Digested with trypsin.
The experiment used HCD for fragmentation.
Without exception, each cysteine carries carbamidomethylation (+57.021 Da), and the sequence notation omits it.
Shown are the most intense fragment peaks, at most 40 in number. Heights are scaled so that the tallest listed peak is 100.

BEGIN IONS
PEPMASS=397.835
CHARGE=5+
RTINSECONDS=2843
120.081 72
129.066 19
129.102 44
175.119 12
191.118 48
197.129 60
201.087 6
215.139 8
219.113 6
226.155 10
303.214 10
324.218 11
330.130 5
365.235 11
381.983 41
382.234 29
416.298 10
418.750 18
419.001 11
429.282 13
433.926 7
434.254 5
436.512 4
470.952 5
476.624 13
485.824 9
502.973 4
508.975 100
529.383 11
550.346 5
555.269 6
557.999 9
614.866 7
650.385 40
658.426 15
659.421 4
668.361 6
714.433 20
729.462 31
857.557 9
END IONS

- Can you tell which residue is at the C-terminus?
  Arginine, R.

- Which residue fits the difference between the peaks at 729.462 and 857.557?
  Gap: 128.095 | Match: lysine (K) | Residue mass: 128.095

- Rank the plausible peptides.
  EIAFPKAEELKAELLKR (confidence 0.99)

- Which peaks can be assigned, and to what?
  120.081 -> immonium F, 175.119 -> y1, 191.118 -> internal-AF-CO, 201.087 -> internal-AE, 215.139 -> a2, 219.113 -> internal-AF, 226.155 -> internal-PK, 303.214 -> y2, 324.218 -> y8^3+, 330.130 -> internal-AEE, 365.235 -> y6^2+, 416.298 -> y3, 429.282 -> y7^2+, 433.926 -> y11^3+, 476.624 -> y12^3+, 485.824 -> y8^2+, 508.975 -> y13^3+, 529.383 -> y4, 550.346 -> y9^2+, 557.999 -> y14^3+, 614.866 -> y10^2+, 650.385 -> y11^2+, 658.426 -> y5, 668.361 -> internal-PKAEEL, 714.433 -> y12^2+, 729.462 -> y6, 857.557 -> y7

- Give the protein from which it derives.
  STAM-binding protein (STAMBP, O95630), residues 97 to 113.

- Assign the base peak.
  The peak at m/z 508.975 is the ion y13^3+, which here means the last 13 residues (PKAEELKAELLKR), charge 3+.